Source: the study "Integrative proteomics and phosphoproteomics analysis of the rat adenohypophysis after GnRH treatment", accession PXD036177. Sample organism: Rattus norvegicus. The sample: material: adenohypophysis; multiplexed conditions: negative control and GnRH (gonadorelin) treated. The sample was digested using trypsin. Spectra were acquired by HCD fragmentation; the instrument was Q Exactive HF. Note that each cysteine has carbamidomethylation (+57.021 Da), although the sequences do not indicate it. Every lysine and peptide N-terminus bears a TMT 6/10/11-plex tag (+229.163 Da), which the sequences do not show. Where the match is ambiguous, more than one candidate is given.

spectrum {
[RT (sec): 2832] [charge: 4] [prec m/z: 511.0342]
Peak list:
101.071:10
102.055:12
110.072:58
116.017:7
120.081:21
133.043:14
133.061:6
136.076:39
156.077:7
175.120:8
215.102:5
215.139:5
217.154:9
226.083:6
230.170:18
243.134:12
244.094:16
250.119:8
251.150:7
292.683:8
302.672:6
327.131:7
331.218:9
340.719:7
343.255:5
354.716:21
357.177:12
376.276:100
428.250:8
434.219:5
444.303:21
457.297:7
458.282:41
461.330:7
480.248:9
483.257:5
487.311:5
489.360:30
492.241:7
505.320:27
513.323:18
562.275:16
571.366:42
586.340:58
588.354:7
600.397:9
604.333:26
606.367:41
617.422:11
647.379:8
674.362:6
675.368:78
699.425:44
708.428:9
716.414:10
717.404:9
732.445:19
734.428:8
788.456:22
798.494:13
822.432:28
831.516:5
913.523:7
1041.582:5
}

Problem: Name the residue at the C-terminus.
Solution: Lysine [K].

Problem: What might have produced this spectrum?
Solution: TICAILENYQTEK
Chance of being right: 99%
Other candidates: none

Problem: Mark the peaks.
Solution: 101.071 [imm. Q], 102.055 [imm. E], 133.043 [imm. C(cam)], 136.076 [imm. Y], 230.170 [whole tag], 331.218 [b1], 357.177 [int. LEN], 376.276 [y1], 444.303 [b2], 487.311 [y2-H2O], 505.320 [y2], 562.275 [y7-NH3^2], 588.354 [y3-H2O], 604.333 [b3], 606.367 [y3], 647.379 [a4], 675.368 [b4], 716.414 [y4-H2O], 717.404 [y4-NH3], 734.428 [y4], 788.456 [b5]
Apparently also in the isolation window: IDLHFLQQMR, charge 3, m/z 510.62; its peaks: 175.120 [y1], 434.219 [y3], 458.282 [b2], 571.366 [b3], 708.428 [b4], 822.432 [y6]